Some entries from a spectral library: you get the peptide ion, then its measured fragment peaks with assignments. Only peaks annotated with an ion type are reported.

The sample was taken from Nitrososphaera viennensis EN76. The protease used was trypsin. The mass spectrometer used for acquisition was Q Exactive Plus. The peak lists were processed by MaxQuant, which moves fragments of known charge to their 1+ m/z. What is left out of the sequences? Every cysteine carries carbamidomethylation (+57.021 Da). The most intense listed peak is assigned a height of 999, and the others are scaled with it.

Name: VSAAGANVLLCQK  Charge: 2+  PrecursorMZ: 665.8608
101.0712 -> I=65 (imm(Q))
129.1024 -> I=999 (y1-H2O)
130.0865 -> I=263 (y1-NH3)
147.1126 -> I=428 (y1)
159.0765 -> I=181 (internal-SA)
159.1127 -> I=392 (a2)
169.0971 -> I=709 (b2-H2O)
187.1077 -> I=298 (b2)
200.1024 -> I=81 (internal-AAG)
214.1185 -> I=430 (internal-NV)
230.1122 -> I=152 (internal-SAA)
240.1345 -> I=781 (b3-H2O)
258.1455 -> I=427 (b3)
271.1404 -> I=83 (internal-AAGA)
327.2014 -> I=67 (internal-NVL)
435.2018 -> I=624 (y3)
548.2834 -> I=579 (y4)
661.3660 -> I=492 (y5)
760.4359 -> I=243 (y6)
874.4800 -> I=425 (y7)
945.5157 -> I=177 (y8)
985.5174 -> I=216 (y9-NH3)
1002.5318 -> I=775 (y9)
1073.5717 -> I=288 (y10)
Posterior probability: 99%

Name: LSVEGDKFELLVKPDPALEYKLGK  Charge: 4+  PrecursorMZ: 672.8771
187.1081 -> I=53 (y2-NH3)
201.1236 -> I=544 (b2)
204.1340 -> I=252 (y2)
213.0870 -> I=111 (internal-PD)
228.1710 -> I=134 (internal-VK)
229.1178 -> I=97 (internal-VE)
243.1333 -> I=52 (internal-EL)
282.1812 -> I=322 (b3-H2O)
292.1646 -> I=40 (internal-YK)
300.1916 -> I=31 (b3)
317.2194 -> I=256 (y3)
341.1830 -> I=128 (internal-KPD)
356.2208 -> I=27 (internal-ELL)
360.2079 -> I=50 (y6-H2O(2+))
381.1750 -> I=56 (internal-PDPA)
429.2352 -> I=27 (b4)
445.3146 -> I=88 (y4)
509.7965 -> I=259 (y9(2+))
608.3793 -> I=415 (y5)
679.8912 -> I=74 (y12(2+))
719.4097 -> I=113 (y6-H2O)
737.4165 -> I=548 (y6)
754.0918 -> I=61 (y20(3+))
797.1103 -> I=73 (y21(3+))
835.9464 -> I=55 (b15(2+))
850.5031 -> I=352 (y7)
1005.4832 -> I=144 (b9)
1018.5923 -> I=681 (y9)
1118.5728 -> I=257 (b10)
1230.6757 -> I=999 (y11)
1330.7297 -> I=108 (b12)
Posterior probability: 99%

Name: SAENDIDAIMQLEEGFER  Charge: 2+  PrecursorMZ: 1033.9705
159.0765 -> I=112 (b2)
175.1190 -> I=103 (y1)
230.0785 -> I=20 (internal-ND)
244.0913 -> I=20 (internal-EN)
288.1185 -> I=40 (b3)
300.1554 -> I=15 (internal-IDA)
304.1623 -> I=32 (y2)
341.1089 -> I=74 (internal-END-H2O)
343.1634 -> I=26 (internal-NDI)
359.1206 -> I=95 (internal-END)
385.1369 -> I=13 (b4-NH3)
402.1609 -> I=22 (b4)
430.1568 -> I=36 (internal-AEND)
499.1778 -> I=63 (b5-H2O)
500.1671 -> I=104 (b5-NH3)
508.2512 -> I=230 (y4)
517.1893 -> I=245 (b5)
602.2769 -> I=15 (a6)
613.2483 -> I=32 (b6-NH3)
630.2672 -> I=18 (b6)
637.2920 -> I=177 (y5)
745.3009 -> I=38 (b7)
766.3371 -> I=219 (y6)
798.3309 -> I=19 (b8-H2O)
799.3179 -> I=63 (b8-NH3)
816.3348 -> I=53 (b8)
879.4168 -> I=263 (y7)
990.4525 -> I=32 (y17(2+))
1007.4742 -> I=235 (y8)
1138.5208 -> I=999 (y9)
1251.6052 -> I=384 (y10)
1322.6329 -> I=159 (y11)
1437.6720 -> I=838 (y12)
1550.7589 -> I=200 (y13)
1665.7734 -> I=59 (y14)
Posterior probability: 99%

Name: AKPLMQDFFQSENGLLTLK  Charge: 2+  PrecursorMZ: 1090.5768
183.1494 -> I=345 (internal-PL-CO)
200.1393 -> I=138 (b2)
211.1440 -> I=578 (internal-PL)
260.1070 -> I=67 (internal-MQ)
260.1962 -> I=239 (y2)
280.1664 -> I=36 (b3-NH3)
342.1842 -> I=217 (internal-PLM)
361.2445 -> I=450 (y3)
375.1328 -> I=94 (internal-MQD)
393.2492 -> I=91 (b4-NH3)
474.3276 -> I=257 (y4)
524.2904 -> I=42 (b5-NH3)
541.3173 -> I=32 (b5)
585.2689 -> I=289 (internal-PLMQD)
644.4357 -> I=70 (y6)
732.3398 -> I=139 (internal-PLMQDF)
758.4778 -> I=230 (y7)
784.4001 -> I=57 (b7)
887.5217 -> I=86 (y8)
974.5534 -> I=485 (y9)
1085.5956 -> I=96 (y10-NH3)
1102.6102 -> I=326 (y10)
1206.6102 -> I=35 (b10)
1249.6810 -> I=479 (y11)
1396.7473 -> I=403 (y12)
1511.7781 -> I=526 (y13)
1593.7203 -> I=48 (b14)
1622.8066 -> I=141 (y14-NH3)
1639.8440 -> I=441 (y14)
1706.8286 -> I=74 (b15)
1770.8633 -> I=422 (y15)
1963.9861 -> I=137 (y17-NH3)
1981.0076 -> I=999 (y17)
Posterior probability: 99%